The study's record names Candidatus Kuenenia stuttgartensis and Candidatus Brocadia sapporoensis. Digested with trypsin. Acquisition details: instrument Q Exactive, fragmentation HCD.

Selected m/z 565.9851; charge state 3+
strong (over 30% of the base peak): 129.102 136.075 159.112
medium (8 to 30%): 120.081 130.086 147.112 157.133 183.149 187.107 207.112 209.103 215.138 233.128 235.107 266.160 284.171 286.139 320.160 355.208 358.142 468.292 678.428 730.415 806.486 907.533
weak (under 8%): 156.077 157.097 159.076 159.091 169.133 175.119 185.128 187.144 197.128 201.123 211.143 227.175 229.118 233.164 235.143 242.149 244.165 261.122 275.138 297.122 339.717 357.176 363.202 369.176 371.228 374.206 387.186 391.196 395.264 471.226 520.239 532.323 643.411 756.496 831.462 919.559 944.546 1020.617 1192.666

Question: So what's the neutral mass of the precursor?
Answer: Evaluating 3 × (m/z − 1.00728) gives 1694.933 Da.

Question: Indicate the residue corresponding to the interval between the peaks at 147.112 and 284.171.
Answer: A difference of 137.059 is observed; it matches histidine (H), residue mass 137.059.

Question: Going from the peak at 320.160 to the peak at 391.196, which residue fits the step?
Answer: The spacing comes out at 71.036. That corresponds to alanine (A), residue mass 71.037.

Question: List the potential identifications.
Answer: GVYAIGDITGAPLLAHK
Match confidence: confident, 99%

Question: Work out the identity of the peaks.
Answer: 147.112 y1 | 284.171 y2 | 355.208 y3 | 468.292 y4 | 678.428 y6 | 339.717 y6^2 | 806.486 y8 | 907.533 y9 | 1020.617 y10 | 1192.666 y12 | 157.097 b2 | 320.160 b3 | 391.196 b4 | 130.086 y1-17 | 266.160 y2-18 | 129.102 a2 | 363.202 a4 | 157.133 int(AI-28) | 159.076 int(TG) | 183.149 int(PL-28) | 185.128 int(AI) | 187.144 int(IT-28) | 197.128 int(IT-18) | 201.123 int(DI-28) | 207.112 int(YA-28) | 209.103 int(AH) | 211.143 int(PL) | 215.138 int(IT) | 227.175 int(LL) | 229.118 int(DI) | 235.107 int(YA) | 242.149 int(AIG) | 286.139 int(IGD) | 357.176 int(AIGD) | 387.186 int(GDIT) | 395.264 int(APLL) | 532.323 int(PLLAH) | 136.075 imm Y

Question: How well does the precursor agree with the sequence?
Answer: Error -1.2 ppm vs. calculated m/z 565.9858.

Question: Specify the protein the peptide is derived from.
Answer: Dihydrolipoyl dehydrogenase (pdhD, A0A2C9CK68, Kuenenia stuttgartiensis), residues 310 to 326.